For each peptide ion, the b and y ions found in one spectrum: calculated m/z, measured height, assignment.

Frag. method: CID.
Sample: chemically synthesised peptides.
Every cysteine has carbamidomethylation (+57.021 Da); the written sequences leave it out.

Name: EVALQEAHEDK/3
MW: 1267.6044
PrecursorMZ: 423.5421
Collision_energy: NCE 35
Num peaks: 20
147.11 1 y1
196.09 1 y3^2+
229.12 1 b2
262.14 4 y2
264.62 1 y4^2+
300.14 5 y5^2+
300.16 5 b3
364.66 48 y6^2+
391.18 2 y3
428.69 100 y7^2+
485.24 51 y8^2+
504.24 1 b9^2+
520.75 61 y9^2+
528.24 1 y4
541.30 1 b5
561.76 1 b10^2+
570.29 1 y10^2+
599.28 2 y5
670.34 1 b6
728.32 1 y6

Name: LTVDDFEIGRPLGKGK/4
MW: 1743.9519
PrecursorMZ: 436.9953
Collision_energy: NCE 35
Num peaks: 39
130.42 2 y4^3+
147.11 1 y1
166.62 1 y3^2+
168.12 1 y5^3+
195.13 1 y4^2+
200.47 1 y6^3+
204.13 1 y2
215.14 30 b2
252.50 1 y7^3+
271.51 1 y8^3+
300.20 2 y6^2+
309.20 1 y9^3+
314.21 2 b3
332.23 10 y3
378.25 5 y7^2+
389.25 3 y4
429.23 2 b4
439.58 1 y12^3+
502.33 2 y5
514.62 1 b14^3+
527.82 88 y10^2+
533.62 4 b15^3+
544.26 100 b5
544.63 100 y15^3+
599.39 7 y6
601.36 10 y11^2+
622.32 1 b11^2+
658.87 13 y12^2+
678.86 1 b12^2+
691.33 24 b6
707.37 6 b13^2+
716.38 34 y13^2+
755.49 1 y7
765.92 1 y14^2+
771.42 1 b14^2+
812.51 1 y8
816.44 1 y15^2+
820.37 26 b7
933.46 1 b8

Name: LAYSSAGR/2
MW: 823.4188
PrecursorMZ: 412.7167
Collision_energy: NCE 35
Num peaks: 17
175.12 1 y1
185.13 32 b2
195.61 1 y4^2+
232.14 3 y2
239.12 1 y5^2+
303.18 14 y3
320.66 22 y6^2+
348.19 11 b3
356.17 1 y7^2+
390.21 14 y4
435.22 5 b4
477.24 27 y5
522.26 2 b5
593.29 1 b6
640.30 100 y6
650.31 1 b7
711.34 7 y7

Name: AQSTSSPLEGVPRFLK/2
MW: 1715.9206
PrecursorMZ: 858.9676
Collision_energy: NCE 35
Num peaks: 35
260.20 1 y2
287.14 2 b3
388.18 2 b4
407.27 2 y3
473.28 2 y8^2+
475.21 2 b5
562.25 3 b6
563.37 3 y4
578.35 7 y10^2+
621.86 8 y11^2+
655.84 2 b13^2+
660.42 100 y5
665.38 7 y12^2+
715.90 12 y13^2+
729.37 6 b14^2+
759.42 62 y14^2+
759.49 62 y6
772.38 6 b8
785.91 13 b15^2+
816.51 64 y7
823.45 11 y15^2+
901.43 7 b9
945.55 18 y8
958.45 4 b10
1057.52 17 b11
1058.64 14 y9
1154.57 1 b12
1155.69 81 y10
1242.72 25 y11
1310.67 4 b13
1329.75 18 y12
1430.80 5 y13
1457.74 3 b14
1517.83 12 y14
1570.82 7 b15

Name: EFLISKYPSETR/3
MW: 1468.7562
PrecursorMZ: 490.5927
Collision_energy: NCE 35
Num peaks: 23
175.12 1 y1
203.11 1 y3^2+
276.17 4 y2
277.12 4 b2
295.15 16 y5^2+
376.68 3 y6^2+
390.20 3 b3
405.21 2 y3
440.73 18 y7^2+
441.24 18 b7^2+
484.25 100 y8^2+
489.77 1 b8^2+
492.24 1 y4
503.29 1 b4
540.79 35 y9^2+
589.29 17 y5
590.32 7 b5
597.33 19 y10^2+
597.81 19 b10^2+
670.86 1 y11^2+
718.41 1 b6
752.36 3 y6
881.48 1 b7

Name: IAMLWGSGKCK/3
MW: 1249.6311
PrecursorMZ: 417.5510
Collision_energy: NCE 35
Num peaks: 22
147.11 1 y1
154.08 1 y2^2+
185.13 15 b2
218.12 1 y3^2+
246.63 1 y4^2+
290.15 1 y5^2+
307.14 1 y2
316.17 2 b3
318.66 1 y6^2+
411.70 10 y7^2+
429.25 1 b4
435.24 1 y3
468.24 10 y8^2+
492.26 1 y4
533.76 100 y9^2+
569.28 43 y10^2+
579.29 1 y5
615.33 1 b5
636.31 1 y6
672.35 1 b6
822.39 1 y7
935.48 1 y8

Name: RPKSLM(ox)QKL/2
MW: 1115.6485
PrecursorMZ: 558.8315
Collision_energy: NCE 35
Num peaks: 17
254.16 9 b2
260.20 3 y2
324.69 1 y5^2+
365.21 1 b6^2+
382.26 4 b3
429.24 4 b7^2+
469.29 1 b4
480.78 3 y8^2+
493.28 100 b8^2+
535.29 3 y4
582.37 4 b5
648.37 1 y5
729.41 5 b6
735.41 3 y6
857.47 10 b7
863.50 5 y7
960.55 2 y8

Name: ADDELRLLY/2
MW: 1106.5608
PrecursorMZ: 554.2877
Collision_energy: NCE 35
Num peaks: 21
182.08 25 y1
187.07 2 b2
295.17 7 y2
302.10 3 b3
339.22 1 y5^2+
350.67 1 b6^2+
407.21 5 b7^2+
408.25 6 y3
431.14 4 b4
461.26 1 y7^2+
463.75 76 b8^2+
518.77 1 y8^2+
544.22 5 b5
564.35 11 y4
677.43 8 y5
700.33 13 b6
806.48 3 y6
813.41 19 b7
921.50 6 y7
926.49 100 b8
1036.53 1 y8

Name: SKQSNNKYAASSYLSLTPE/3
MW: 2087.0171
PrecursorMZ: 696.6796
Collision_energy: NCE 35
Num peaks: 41
216.12 1 b4^2+
216.13 1 b2
245.11 18 y2
344.19 1 b3
346.16 3 y3
394.21 1 b7^2+
431.22 1 b4
459.24 1 y4
475.74 1 b8^2+
511.26 1 b9^2+
545.27 1 b5
546.28 1 y5
546.78 1 b10^2+
590.29 1 b11^2+
633.81 1 b12^2+
659.31 1 b6
659.36 1 y6
715.34 1 b13^2+
715.36 1 y13^2+
771.88 2 b14^2+
772.39 2 y14^2+
787.41 1 b7
815.40 2 b15^2+
822.42 1 y7
829.41 1 y15^2+
871.94 14 b16^2+
872.92 4 y16^2+
909.46 1 y8
922.46 100 b17^2+
936.95 1 y17^2+
950.47 1 b8
970.99 1 b18^2+
996.49 1 y9
1021.51 1 b9
1067.53 1 y10
1092.54 1 b10
1138.56 1 y11
1179.58 1 b11
1266.61 1 b12
1301.63 1 y12
1629.79 1 b15

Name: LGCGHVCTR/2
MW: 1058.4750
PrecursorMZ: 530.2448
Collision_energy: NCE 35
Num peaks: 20
171.11 1 b2
175.12 36 y1
263.12 6 b5^2+
268.14 4 y4^2+
276.17 40 y2
331.14 22 b3
336.67 10 y5^2+
365.18 11 y6^2+
436.20 84 y3
445.19 100 y7^2+
473.70 87 y8^2+
525.22 82 b5
535.27 21 y4
624.29 45 b6
672.32 42 y5
729.35 57 y6
784.32 29 b7
885.37 23 b8
889.38 12 y7
946.40 1 y8

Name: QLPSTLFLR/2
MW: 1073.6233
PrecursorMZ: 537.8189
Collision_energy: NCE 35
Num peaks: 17
175.12 4 y1
242.15 20 b2
288.20 8 y2
325.21 1 y5^2+
339.20 1 b3
417.25 100 y7^2+
426.23 1 b4
435.27 26 y3
527.28 1 b5
548.36 12 y4
640.37 1 b6
649.40 4 y5
736.44 3 y6
787.43 1 b7
833.49 84 y7
900.52 1 b8
946.57 1 y8

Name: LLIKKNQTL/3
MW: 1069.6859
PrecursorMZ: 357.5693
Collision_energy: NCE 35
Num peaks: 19
132.10 1 y1
227.18 10 b2
233.15 1 y2
234.68 1 b4^2+
298.73 1 b5^2+
302.18 1 y5^2+
340.26 1 b3
361.21 1 y3
366.22 2 y6^2+
419.78 1 b7^2+
422.77 100 y7^2+
468.35 1 b4
470.30 4 b8^2+
475.25 1 y4
479.31 38 y8^2+
596.45 1 b5
603.35 1 y5
710.49 1 b6
731.44 1 y6

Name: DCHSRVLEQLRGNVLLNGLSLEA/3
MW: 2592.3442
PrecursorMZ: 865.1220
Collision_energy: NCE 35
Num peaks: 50
276.06 1 b2
328.63 1 b5^2+
332.18 2 y3
378.17 1 b6^2+
413.12 3 b3
419.21 4 y4
499.23 2 b8^2+
500.16 3 b4
532.30 1 y5
563.26 1 b9^2+
589.32 3 y6
619.80 2 b10^2+
656.26 2 b5
678.39 1 y13^2+
697.85 5 b11^2+
703.36 8 y7
726.36 17 b12^2+
734.93 3 y14^2+
755.33 26 b6
783.38 9 b13^2+
816.45 10 y8
832.92 48 b14^2+
868.41 1 b7
889.46 37 b15^2+
929.53 7 y9
946.00 60 b16^2+
997.45 2 b8
1003.02 35 b17^2+
1028.60 2 y10
1031.53 33 b18^2+
1047.61 1 y19^2+
1088.08 100 b19^2+
1091.12 7 y20^2+
1125.51 3 b9
1131.59 41 b20^2+
1142.64 1 y11
1159.65 2 y21^2+
1188.13 59 b21^2+
1199.66 1 y12
1238.59 1 b10
1239.67 1 y22^2+
1252.66 2 b22^2+
1355.76 1 y13
1394.70 1 b11
1451.72 1 b12
1468.85 1 y14
1565.76 1 b13
1596.91 1 y15
1664.83 1 b14
1891.00 1 b16